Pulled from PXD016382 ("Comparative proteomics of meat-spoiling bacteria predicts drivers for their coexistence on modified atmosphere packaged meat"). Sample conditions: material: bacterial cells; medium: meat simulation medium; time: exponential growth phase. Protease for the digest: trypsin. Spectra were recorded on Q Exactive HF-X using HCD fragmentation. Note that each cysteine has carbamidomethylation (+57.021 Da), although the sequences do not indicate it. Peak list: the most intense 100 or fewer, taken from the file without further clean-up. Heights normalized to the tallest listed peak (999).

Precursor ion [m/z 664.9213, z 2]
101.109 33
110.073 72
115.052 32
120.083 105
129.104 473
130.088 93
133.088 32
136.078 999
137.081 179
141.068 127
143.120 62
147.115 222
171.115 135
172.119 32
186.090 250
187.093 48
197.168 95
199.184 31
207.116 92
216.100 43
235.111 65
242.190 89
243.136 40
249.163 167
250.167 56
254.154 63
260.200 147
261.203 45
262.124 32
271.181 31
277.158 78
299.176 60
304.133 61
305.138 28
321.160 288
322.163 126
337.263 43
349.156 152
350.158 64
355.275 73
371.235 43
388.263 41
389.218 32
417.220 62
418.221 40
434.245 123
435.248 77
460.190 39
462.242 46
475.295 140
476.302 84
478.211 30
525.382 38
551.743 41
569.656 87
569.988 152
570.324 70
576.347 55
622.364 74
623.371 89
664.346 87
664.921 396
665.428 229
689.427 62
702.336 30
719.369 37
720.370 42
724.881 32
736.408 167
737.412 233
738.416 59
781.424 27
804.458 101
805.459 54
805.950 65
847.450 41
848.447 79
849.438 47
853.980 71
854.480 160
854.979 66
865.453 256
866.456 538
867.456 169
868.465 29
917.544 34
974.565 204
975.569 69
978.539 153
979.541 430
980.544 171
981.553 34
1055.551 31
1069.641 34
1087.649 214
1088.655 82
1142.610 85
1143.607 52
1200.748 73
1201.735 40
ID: KLIGIDLGGTTIK
How sure: 99%
Lower-ranked matches: -
Mods: none
Chemical formula: C60H109N15O18
Mass error: +15.4 ppm
Backbone bonds with an ion: 8 of 12
Order not shown by the fragments: K1-L2, G8-T11
Peak identities: 147.115 is y1 +K | 260.200 is y2 +I | 576.347 is y6 | 689.427 is y7 +L | 804.458 is y8 +D | 917.544 is y9 +I | 974.565 is y10 +G | 1087.649 is y11 +I | 242.190 is b2 +KL | 355.275 is b3 +I | 525.382 is b5 +GI | 1069.641 is b11 | 129.104 is y1-H2O | 130.088 is y1-NH3 | 337.263 is b3-H2O | 101.109 is a1 | 664.921 is precursor^2 | 261.203 is y2 13C | 665.428 is precursor^2 13C | 805.459 is y8 13C | 975.569 is y10 13C | 1088.655 is y11 13C
Likely co-fragmented peptide: GGAYLENFSQLK (2+, m/z 663.85): 115.052 is b2 | 186.090 is b3 | 349.156 is b4 | 388.263 is y3 | 462.242 is b5 | 475.295 is y4 | 622.364 is y5 | 736.408 is y6 | 865.453 is y7 | 978.539 is y8